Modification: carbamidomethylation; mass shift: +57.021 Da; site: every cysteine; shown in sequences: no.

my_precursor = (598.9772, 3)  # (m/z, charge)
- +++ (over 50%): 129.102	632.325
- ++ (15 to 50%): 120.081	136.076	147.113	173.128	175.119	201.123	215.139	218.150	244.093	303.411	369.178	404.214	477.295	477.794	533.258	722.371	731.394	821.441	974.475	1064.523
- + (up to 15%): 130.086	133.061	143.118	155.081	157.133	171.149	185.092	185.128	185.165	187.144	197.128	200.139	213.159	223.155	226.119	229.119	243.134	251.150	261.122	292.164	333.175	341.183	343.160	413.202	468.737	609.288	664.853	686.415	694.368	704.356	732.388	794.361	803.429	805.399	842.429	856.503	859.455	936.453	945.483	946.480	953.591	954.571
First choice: YKDTTLVDQVVEADAK
Chance of being right: 99%
Mods: none; Calculated mass: 1793.9047 Da; Matched intensity: 63%; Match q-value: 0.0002; From protein: serine--tRNA ligase (Sars, A0A2B4S2B5); Protein positions: 27-42; Organism: Stylophora pistillata; Residues the ladder does not order: Y1-K2, D3-T5
Annotated peaks: 147.113 y1, 218.150 y2, 333.175 y3, 404.214 y4, 533.258 y5, 632.325 y6, 731.394 y7, 859.455 y8, 974.475 y9, 292.164 b2, 609.288 b5, 722.371 b6, 821.441 b7, 468.737 b8(2+), 1064.523 b9, 129.102 y1-18, 130.086 y1-17, 200.139 y2-18, 201.123 y2-17, 842.429 y8-17, 704.356 b6-18, 803.429 b7-18, 185.165 internal LV-28, 187.144 internal TL-28, 197.128 internal TL-18, 213.159 internal LV, 215.139 internal TL, 229.119 internal VE, 244.093 internal DQ, 343.160 internal VDQ, 136.076 immonium Y

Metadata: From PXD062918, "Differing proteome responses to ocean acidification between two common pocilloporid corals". Taxonomy: Stylophora pistillata. The study asks how two pocilloporid corals, Stylophora pistillata and Pocillopora damicornis, adjust their proteomes to ocean acidification. Colonies were kept for about two months in seawater at control (~480 ppm), moderate (~940 ppm) or high (~2800 ppm) pCO2, and whole-body tissue was analysed by label-free quantitative proteomics with three or more replicates per species and treatment. Tissue lysed in 5% SDS buffer with grinding and sonication, reduced (DTT), alkylated (IAA), ethanol-precipitated, digested with trypsin, C18 SPE desalted; label-free LC-MS/MS on Q Exactive HF (P. damicornis) and Orbitrap Fusion Lumos. The sample: material: whole body tissue; treatment: seawater pCO2 ~480 ppm (control); time: 62 days; medium: seawater at 28 C; method: Q Exactive HF, label-free. enzyme=trypsin. Peptide fragmentation: HCD.